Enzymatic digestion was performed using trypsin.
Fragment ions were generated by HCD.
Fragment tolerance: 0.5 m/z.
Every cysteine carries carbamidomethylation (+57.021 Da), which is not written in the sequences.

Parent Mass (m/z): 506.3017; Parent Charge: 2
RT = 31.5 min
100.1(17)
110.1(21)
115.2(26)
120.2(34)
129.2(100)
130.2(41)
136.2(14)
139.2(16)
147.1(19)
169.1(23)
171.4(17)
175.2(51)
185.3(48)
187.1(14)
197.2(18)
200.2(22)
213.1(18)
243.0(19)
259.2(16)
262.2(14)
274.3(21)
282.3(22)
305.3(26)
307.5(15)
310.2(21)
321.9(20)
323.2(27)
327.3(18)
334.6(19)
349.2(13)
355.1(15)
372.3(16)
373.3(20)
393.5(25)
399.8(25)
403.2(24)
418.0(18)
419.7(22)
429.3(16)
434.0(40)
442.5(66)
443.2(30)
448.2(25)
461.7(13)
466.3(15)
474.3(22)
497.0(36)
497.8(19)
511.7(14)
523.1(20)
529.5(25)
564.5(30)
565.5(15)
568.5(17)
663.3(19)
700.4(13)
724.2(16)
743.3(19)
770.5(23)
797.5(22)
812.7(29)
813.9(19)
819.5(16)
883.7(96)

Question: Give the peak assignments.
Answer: 175.2 is y1 +R, 529.5 is y5, 321.9 is y6++ +L, 812.7 is y8 +LG, 883.7 is y9 +A, 442.5 is y9++, 200.2 is b2 +KA, 819.5 is b9-H2O, 497.0 is precursor-H2O++, 813.9 is y8 isotope

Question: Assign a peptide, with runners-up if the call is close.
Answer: KALGLPAADR, probability 0.85